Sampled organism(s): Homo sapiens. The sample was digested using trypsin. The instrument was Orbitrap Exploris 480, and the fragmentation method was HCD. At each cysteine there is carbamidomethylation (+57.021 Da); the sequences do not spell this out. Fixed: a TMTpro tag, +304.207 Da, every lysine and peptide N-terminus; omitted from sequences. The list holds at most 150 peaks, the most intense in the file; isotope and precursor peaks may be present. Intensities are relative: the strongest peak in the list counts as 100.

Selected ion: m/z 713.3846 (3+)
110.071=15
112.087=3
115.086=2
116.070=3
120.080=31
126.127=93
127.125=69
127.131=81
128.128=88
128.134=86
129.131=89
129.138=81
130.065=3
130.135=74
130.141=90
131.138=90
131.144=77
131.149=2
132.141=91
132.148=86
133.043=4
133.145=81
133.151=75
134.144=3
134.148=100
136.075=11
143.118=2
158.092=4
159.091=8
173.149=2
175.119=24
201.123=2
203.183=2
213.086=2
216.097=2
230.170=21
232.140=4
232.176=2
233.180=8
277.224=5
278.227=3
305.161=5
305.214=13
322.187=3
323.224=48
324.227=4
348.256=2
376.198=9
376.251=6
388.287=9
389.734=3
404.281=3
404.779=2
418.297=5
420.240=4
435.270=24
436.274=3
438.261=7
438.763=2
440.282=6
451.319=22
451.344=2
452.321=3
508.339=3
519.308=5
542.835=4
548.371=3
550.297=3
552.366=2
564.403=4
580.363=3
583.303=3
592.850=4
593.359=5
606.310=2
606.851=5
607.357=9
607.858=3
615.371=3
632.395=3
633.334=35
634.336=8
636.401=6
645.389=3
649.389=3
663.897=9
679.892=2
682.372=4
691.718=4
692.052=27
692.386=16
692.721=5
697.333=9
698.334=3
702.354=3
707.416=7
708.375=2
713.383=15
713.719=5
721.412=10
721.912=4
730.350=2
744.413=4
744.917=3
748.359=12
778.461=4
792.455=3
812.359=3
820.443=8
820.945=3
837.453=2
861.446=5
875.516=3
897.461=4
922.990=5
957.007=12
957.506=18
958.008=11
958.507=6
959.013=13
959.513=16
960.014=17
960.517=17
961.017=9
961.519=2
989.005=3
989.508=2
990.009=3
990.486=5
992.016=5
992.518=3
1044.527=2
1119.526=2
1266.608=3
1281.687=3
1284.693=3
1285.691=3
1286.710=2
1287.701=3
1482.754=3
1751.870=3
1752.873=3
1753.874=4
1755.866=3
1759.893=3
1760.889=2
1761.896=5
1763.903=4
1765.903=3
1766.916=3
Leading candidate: AKFEELN[Deamidated]M[Oxidation]DLFR
Posterior probability: 99%
Formula: C84[13C]14H154N18[15N]4O28S
Share of listed intensity explained: 76%
Bond coverage: 9 of 11
Protein's organism: Homo sapiens
Stretches of unproven order: K2-E4
Fragment assignments:
175.12 y1 +R
322.19 y2 +F
435.27 y3 +L
550.30 y4 +D
697.33 y5 +M[Oxidation]
812.36 y6 +N[Deamidated]
376.25 b1 +A
542.84 b4++ +KFE
607.36 b5++ +E
663.90 b6++ +L
721.41 b7++ +N[Deamidated]
158.09 y1-NH3
305.16 y2-NH3
633.33 y5-CH4SO
748.36 y6-CH4SO
861.45 y7-CH4SO
990.49 y8-CH4SO
1119.53 y9-CH4SO
348.26 a1
692.05 precursor-CH4SO+++
713.38 precursor+++
112.09 immonium R-NH3
120.08 immonium F
305.21 tag ion
126.13 reporter ion
127.13 reporter ion
127.13 reporter ion
128.13 reporter ion
128.13 reporter ion
129.13 reporter ion
129.14 reporter ion
130.14 reporter ion
130.14 reporter ion
131.14 reporter ion
131.14 reporter ion
131.15 reporter ion
132.14 reporter ion
132.15 reporter ion
133.15 reporter ion
133.15 reporter ion
134.14 reporter ion
134.15 reporter ion
436.27 y3 13C
607.86 b5++ 13C
634.34 y5-CH4SO 13C
692.39 precursor-CH4SO+++ 13C
692.72 precursor-CH4SO+++ 13C2
698.33 y5 13C
713.72 precursor+++ 13C
721.91 b7++ 13C